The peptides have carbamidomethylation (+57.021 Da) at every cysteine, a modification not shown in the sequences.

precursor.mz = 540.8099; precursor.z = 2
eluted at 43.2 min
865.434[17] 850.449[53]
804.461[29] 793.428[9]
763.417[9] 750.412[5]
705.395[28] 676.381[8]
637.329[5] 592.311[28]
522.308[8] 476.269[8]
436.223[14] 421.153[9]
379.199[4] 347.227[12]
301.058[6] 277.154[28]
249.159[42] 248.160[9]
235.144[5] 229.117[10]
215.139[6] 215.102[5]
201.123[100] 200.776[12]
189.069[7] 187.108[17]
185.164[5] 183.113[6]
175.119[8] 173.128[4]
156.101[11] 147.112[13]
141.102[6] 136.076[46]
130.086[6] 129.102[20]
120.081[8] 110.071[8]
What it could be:
  IYVIGVGMTK, 99%
Mods: none; Molecular formula: C50H85N11O13S; Error: +0.3 ppm; Matched intensity: 42%; Backbone bonds with an ion: 7 of 9; Organism: Apis mellifera; Residues whose order the peaks leave open: I1-Y2, G5-V6
Peaks accounted for:
129.102  y1-H2O
130.086  y1-NH3
136.076  immonium Y
147.112  y1
248.160  y2
249.159  a2
277.154  b2
379.199  y3
436.223  y4
592.311  y6
705.395  y7
804.461  y8

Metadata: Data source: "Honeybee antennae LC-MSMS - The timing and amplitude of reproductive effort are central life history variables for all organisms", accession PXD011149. Biological source: Apis mellifera. The peptides result from digestion with trypsin. Spectrometer: Q Exactive.